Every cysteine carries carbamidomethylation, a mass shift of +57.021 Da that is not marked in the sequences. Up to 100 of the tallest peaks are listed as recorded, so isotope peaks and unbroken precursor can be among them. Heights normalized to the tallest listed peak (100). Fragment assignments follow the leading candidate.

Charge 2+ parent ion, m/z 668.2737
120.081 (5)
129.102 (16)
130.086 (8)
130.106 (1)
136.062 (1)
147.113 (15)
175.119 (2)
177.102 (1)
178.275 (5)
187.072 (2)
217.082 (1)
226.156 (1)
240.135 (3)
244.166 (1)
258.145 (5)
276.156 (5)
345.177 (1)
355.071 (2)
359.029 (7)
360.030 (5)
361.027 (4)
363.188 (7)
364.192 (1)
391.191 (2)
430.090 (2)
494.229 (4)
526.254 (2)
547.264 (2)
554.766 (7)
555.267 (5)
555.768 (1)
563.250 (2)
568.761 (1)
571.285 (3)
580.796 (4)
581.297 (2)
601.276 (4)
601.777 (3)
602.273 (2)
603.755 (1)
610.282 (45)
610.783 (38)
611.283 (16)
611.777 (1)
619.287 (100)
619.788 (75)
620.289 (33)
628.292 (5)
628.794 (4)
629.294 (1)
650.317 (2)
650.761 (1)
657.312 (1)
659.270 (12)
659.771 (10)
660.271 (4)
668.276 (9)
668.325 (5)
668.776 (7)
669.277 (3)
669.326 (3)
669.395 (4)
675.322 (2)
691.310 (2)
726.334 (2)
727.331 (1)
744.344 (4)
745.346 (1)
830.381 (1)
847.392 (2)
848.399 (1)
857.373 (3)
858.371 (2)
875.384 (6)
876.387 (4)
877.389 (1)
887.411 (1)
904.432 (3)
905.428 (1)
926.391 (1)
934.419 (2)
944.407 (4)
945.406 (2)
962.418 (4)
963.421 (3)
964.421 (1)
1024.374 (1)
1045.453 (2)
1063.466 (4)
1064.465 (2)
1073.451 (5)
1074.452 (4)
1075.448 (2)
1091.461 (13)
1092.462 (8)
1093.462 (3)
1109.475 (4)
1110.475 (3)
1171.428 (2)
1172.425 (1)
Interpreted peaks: 120.081 imm. F; 129.102 y1-H2O; 130.086 y1-NH3; 130.106 y1-H2O iso1; 147.113 y1; 187.072 b2; 217.082 int. SE; 258.145 y2-H2O; 276.156 y2; 345.177 y3-H2O; 363.188 y3; 364.192 y3 iso1; 494.229 y4; 526.254 y9-H3PO4²⁺; 547.264 b5; 554.766 y10-H3PO4²⁺; 555.267 y10-H3PO4²⁺ iso1; 555.768 y10-H3PO4²⁺ iso2; 563.250 y5-H3PO4; 603.755 y10²⁺; 619.287 prec-H3PO4²⁺; 619.788 prec-H3PO4²⁺ iso1; 620.289 prec-H3PO4²⁺ iso2; 657.312 b6-H2O; 659.270 prec-H2O²⁺; 659.771 prec-H2O²⁺ iso1; 660.271 prec-H2O²⁺ iso2; 668.276 prec²⁺; 668.776 prec²⁺ iso1; 669.277 prec²⁺ iso2; 675.322 b6; 691.310 y6-H3PO4; 744.344 b7-H3PO4; 745.346 b7-H3PO4 iso1; 875.384 b8-H3PO4; 876.387 b8-H3PO4 iso1; 877.389 b8-H3PO4 iso2; 904.432 y8-H3PO4; 905.428 y8-H3PO4 iso1; 962.418 b9-H3PO4; 963.421 b9-H3PO4 iso1; 964.421 b9-H3PO4 iso2; 1091.461 b10-H3PO4; 1092.462 b10-H3PO4 iso1; 1093.462 b10-H3PO4 iso2; 1171.428 b10-H2O; 1172.425 b10-H2O iso1
Top candidate: EGFGRQS[+79.9663]MSEK (99%)
Modifications: phosphorylation on S7; Chemical formula: C51H83N16O22PS; Calculated monoisotopic mass: 1334.5326 Da; Precursor mass error: +0.2 ppm; Backbone bonds with an ion: 8 of 10; Observed mass: 1334.533 Da; Residues the ladder does not order: F3-R5

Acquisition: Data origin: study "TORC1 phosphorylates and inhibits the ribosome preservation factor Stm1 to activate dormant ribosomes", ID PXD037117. Species listed for the study: Saccharomyces cerevisiae and Homo sapiens. Experimental condition: extract: phosphopeptides (Fe(III)-IMAC enrichment). MS instrument: Orbitrap Fusion Lumos.